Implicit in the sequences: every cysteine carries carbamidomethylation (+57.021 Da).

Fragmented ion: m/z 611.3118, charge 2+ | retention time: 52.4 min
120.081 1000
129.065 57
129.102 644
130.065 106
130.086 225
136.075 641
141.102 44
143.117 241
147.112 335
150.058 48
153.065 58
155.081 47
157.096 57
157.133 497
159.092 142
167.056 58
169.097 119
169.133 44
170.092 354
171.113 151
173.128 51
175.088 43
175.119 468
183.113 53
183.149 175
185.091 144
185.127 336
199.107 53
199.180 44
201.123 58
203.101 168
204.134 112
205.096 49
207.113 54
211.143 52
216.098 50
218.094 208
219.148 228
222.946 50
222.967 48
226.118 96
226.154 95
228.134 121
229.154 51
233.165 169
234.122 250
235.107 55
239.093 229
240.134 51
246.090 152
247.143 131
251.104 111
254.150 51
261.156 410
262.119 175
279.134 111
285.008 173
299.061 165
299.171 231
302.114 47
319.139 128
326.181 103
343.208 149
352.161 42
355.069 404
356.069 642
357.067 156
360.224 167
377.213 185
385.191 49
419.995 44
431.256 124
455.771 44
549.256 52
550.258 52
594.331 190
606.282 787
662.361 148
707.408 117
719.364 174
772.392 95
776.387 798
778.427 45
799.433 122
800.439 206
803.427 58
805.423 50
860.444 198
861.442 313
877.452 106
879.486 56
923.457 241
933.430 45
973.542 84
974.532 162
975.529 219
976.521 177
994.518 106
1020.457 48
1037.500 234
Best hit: ALNFGIGGDTTR [almost certain]
Mods: none | Elemental formula: C52H84N16O18 | Theoretical neutral mass: 1220.6149 Da | Explained intensity: 30% | Cleavages seen: 8 of 11 | Species: Mus musculus
Peaks accounted for:
120.081 → F immonium
776.387 → y8
606.282 → y6
157.133 → a2
175.119 → y1
185.127 → b2
923.457 → y9
1037.500 → y10
299.171 → b3
377.213 → y3
719.364 → y7
319.139 → internal NFG
228.134 → internal GIG
549.256 → y5

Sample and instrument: Organism of origin: Mus musculus. Experimental condition: material: male germ cells; fraction: fraction 5. The enzyme used for digestion was trypsin. Instrument and fragmentation method: Q Exactive HF, HCD.